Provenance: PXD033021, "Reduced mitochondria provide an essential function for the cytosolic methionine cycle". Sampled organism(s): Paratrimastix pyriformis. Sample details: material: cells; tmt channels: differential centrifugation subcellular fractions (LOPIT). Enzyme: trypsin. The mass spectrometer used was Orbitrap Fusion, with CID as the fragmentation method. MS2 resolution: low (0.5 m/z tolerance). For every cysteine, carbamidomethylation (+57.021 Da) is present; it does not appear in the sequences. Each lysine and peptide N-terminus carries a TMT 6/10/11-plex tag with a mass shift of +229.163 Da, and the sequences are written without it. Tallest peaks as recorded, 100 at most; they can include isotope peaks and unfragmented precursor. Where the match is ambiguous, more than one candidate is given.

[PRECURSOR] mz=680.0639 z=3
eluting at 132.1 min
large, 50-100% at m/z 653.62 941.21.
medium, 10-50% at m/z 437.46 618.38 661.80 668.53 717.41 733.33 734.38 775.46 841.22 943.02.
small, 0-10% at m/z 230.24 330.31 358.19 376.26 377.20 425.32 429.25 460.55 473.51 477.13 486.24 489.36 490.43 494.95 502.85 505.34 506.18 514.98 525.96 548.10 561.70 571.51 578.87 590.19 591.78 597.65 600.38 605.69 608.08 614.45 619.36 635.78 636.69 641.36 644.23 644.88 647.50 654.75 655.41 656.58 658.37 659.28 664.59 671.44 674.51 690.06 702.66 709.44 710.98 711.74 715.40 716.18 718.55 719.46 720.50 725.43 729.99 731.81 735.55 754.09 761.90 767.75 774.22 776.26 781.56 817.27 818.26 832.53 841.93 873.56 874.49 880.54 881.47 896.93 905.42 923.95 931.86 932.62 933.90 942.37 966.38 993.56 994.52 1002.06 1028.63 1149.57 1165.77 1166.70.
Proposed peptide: QFLDFIGDRVELK [confident, 99%]
Formula: C89[13C]8H154N20[15N]2O25
Error: +1.7 ppm
Bond coverage: 10 of 12
Protein: Phospholipase D3 (PAPYR_9771, A0ABQ8U7I6)
Peak annotations: y_1 +K at 376.26; y_2 +L at 489.36; y_4 +VE at 717.41; y_5^2+ +R at 437.46; y_9^2+ at 653.62; y_12^2+ +FLD at 841.22; b_1 +Q at 358.19; b_2 +F at 505.34; b_4 +LD at 733.33; b_5 +F at 880.54; b_6 +I at 993.56; b_7^2+ +G at 525.96; b_9^2+ +DR at 661.80; b_11^2+ +VE at 775.46; y_3 or b_3 at 618.38; y_1 13C at 377.20; y_2 13C at 490.43; y_4 13C at 718.55; b_4 13C at 734.38; b_5 13C at 881.47